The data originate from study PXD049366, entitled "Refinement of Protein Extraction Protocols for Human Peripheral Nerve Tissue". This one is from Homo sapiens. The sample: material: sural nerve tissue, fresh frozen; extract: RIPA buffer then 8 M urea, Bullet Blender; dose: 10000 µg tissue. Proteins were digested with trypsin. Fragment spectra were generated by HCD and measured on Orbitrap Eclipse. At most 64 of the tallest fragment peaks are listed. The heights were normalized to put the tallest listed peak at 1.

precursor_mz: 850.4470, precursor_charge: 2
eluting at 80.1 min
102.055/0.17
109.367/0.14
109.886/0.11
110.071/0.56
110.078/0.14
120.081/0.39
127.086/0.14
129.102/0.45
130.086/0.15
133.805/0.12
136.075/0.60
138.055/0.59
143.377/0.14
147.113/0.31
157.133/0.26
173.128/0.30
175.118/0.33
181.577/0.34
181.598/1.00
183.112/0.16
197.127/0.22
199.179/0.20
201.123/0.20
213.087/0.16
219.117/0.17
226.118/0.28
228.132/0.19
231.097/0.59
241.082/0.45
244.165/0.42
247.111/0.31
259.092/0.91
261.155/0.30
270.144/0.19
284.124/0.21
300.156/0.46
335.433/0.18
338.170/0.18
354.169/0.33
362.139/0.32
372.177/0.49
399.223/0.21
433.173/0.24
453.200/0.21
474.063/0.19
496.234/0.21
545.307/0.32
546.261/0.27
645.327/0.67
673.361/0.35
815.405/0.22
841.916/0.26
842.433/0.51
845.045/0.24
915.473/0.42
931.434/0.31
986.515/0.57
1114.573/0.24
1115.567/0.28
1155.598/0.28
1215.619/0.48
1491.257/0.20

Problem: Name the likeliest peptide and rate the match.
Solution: EELLTQAEIQGNINK [99%]

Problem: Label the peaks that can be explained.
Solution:
a1: 102.055
y1-H2O: 129.102
y1-NH3: 130.086
y1: 147.113
a2: 231.097
b2-H2O: 241.082
b2: 259.092
y2: 261.155
b3-H2O: 354.169
b3: 372.177
y5: 545.307
y6: 673.361
y8: 915.473
y9: 986.515
y10: 1114.573
y10 M+1: 1115.567
b10: 1155.598
y11: 1215.619

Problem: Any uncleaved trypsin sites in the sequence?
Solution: No missed cleavages.

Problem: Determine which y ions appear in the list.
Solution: y1, y2, y5, y6, y8, y9, y10 and y11.